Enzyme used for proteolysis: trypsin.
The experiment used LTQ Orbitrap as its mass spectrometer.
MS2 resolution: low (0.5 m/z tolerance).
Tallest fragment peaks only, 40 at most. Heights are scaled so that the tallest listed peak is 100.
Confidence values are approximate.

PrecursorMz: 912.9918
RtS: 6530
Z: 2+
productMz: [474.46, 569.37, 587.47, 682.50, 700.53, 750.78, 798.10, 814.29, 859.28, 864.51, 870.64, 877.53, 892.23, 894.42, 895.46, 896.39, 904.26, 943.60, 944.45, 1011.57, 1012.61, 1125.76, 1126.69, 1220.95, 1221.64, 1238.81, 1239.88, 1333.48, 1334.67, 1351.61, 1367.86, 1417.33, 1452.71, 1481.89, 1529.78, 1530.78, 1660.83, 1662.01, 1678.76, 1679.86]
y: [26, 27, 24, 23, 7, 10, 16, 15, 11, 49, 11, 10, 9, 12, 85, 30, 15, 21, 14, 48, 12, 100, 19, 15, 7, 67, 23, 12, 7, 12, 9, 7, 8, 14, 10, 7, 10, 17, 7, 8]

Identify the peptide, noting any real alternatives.
ETINELNFNYLTLLK, probability 0.99

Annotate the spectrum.
474.46: y4, 750.78: y6, 864.51: y7, 1011.57: y8, 1125.76: y9, 1238.81: y10, 1367.86: y11, 1481.89: y12, 798.10: y13++, 700.53: b6, 814.29: b7, 1351.61: b11, 1452.71: b12, 1678.76: b14, 569.37: b5-H2O, 682.50: b6-H2O, 943.60: b8-H2O, 1660.83: b14-H2O, 1662.01: b14-NH3, 587.47: y5 or b5, 904.26: parent-H2O++, 944.45: b8-H2O iso1, 1012.61: y8 iso1, 1126.69: y9 iso1, 1239.88: y10 iso1, 1679.86: b14 iso1